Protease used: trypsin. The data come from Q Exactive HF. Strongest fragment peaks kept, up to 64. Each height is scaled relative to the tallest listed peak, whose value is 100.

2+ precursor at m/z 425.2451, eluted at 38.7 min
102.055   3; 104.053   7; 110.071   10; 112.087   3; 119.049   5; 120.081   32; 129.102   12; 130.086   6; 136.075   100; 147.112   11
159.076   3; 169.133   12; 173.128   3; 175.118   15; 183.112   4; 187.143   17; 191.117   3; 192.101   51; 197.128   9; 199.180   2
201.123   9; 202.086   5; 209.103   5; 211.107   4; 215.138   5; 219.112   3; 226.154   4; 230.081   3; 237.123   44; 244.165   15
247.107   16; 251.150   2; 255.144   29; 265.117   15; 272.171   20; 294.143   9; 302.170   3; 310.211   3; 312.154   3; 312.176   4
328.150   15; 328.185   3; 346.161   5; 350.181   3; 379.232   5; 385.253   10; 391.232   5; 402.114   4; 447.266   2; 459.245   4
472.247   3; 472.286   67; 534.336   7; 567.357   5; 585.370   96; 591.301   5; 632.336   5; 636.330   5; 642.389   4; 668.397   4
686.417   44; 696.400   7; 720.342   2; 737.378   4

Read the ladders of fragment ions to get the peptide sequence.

A precursor at m/z 425.2451 with charge 2+ means a neutral mass of 848.476 Da.

In the y series, reading runs from the C-terminus and begins at water plus a proton (19.018):
y1 175.118: +156.100 = R
y2 272.171: +97.053 = P
y3 385.253: +113.082 = L/I
y4 472.286: +87.033 = S
y5 585.370: +113.084 = L/I
y6 686.417: +101.047 = T
Gap from the last y ion to MH+: 163.07 = Y

Match = YTLSIPR, mass (calc.) = 848.476 Da. The mass differences alone cannot distinguish L from I.

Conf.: high
Ions assigned: 175.118: y1 +R | 272.171: y2 +P | 385.253: y3 +I | 472.286: y4 +S | 585.370: y5 +L | 686.417: y6 +T | 265.117: b2 +YT | 255.144: y2-NH3 | 567.357: y5-H2O | 247.107: b2-H2O | 237.123: a2 | 173.128: internal LS-CO | 183.112: internal LS-H2O | 187.143: internal TL-CO | 197.128: internal TL-H2O | 201.123: internal LS | 215.138: internal TL | 302.170: internal TLS | 112.087: immonium R-NH3 | 136.075: immonium Y